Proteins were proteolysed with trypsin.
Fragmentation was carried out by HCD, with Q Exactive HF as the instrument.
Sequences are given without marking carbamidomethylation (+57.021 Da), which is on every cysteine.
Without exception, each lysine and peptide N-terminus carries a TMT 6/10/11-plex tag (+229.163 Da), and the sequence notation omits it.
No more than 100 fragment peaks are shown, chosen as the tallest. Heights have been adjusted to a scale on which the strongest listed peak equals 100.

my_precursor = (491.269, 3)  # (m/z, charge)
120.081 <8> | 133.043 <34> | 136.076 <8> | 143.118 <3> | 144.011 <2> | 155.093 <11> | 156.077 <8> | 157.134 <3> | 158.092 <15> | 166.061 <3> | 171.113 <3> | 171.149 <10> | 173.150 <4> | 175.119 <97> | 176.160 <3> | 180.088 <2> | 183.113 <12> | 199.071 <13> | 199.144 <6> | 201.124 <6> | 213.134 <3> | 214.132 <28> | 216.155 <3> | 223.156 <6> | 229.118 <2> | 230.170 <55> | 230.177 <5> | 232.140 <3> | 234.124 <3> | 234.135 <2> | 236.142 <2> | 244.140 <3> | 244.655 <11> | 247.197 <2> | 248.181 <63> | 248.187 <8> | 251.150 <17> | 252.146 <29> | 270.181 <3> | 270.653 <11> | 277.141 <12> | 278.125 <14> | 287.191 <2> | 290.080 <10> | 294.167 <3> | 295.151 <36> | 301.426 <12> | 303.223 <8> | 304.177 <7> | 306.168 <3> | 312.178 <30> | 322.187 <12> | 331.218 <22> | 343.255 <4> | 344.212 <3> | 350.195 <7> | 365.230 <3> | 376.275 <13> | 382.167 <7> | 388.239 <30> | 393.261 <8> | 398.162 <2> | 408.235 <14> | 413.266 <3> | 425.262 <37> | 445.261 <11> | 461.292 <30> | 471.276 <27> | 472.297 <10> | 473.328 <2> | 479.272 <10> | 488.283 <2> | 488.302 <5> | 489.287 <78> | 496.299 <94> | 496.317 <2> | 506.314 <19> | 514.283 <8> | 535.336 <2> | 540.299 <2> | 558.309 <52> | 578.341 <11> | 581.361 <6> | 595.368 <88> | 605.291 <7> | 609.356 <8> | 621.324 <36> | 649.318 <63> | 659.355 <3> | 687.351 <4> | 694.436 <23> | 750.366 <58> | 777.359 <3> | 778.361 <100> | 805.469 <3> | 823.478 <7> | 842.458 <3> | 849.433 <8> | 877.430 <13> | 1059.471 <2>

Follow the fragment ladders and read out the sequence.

Neutral precursor mass: 1470.785 Da, from m/z 491.269 at charge 3+.

Reading the y ions from the C-terminus, with water plus a proton (19.018) as the start:
y1 175.119: +156.101 = R
y2 312.178: +137.059 = H
y3 425.262: +113.084 = L/I
y4 496.299: +71.037 = A
y5 595.368: +99.069 = V
y6 694.436: +99.068 = V
y7 823.478: +129.042 = E
Gap between the last y ion and the whole peptide (MH+): 648.31 = a stretch of undetermined residues

b fragments, read from the N-terminus, starting with one proton (1.007):
b1 331.218: +330.211 = T with the terminal +229.16
b2 388.239: +57.021 = G
b3 489.287: +101.048 = T
b4 649.318: +160.031 = C(+57.02)
b5 778.361: +129.043 = E
b6 877.430: +99.069 = V

TGTCEVVALHR, calculated mass 1470.782 Da, is the peptide that was matched. The masses do not tell L from I, so that choice is not read from the ladders.

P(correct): 99%
Ions assigned: Imm-C(cam) (133.043); internal VA-28 (143.118); y1-17 (158.092); internal VA (171.113); internal VV-28 (171.149); y1 (175.119); internal VV (199.144); internal EV-28 (201.124); y3(2+) (213.134); internal LH-28 (223.156); internal EV (229.118); whole tag (230.170); internal LH (251.150); internal VVA (270.181); internal CE (290.080); y2-18 (294.167); y2-17 (295.151); a1 (303.223); y2 (312.178); internal ALH (322.187); b1 (331.218); b2 (388.239); y3-17 (408.235); y3 (425.262); a3 (461.292); b3-18 (471.276); y4-17 (479.272); b3 (489.287); y4 (496.299); y5-17 (578.341); y5 (595.368); a4 (621.324); b4 (649.318); y6 (694.436); a5 (750.366); b5 (778.361); y7-18 (805.469); y7 (823.478); a6 (849.433); b6 (877.430)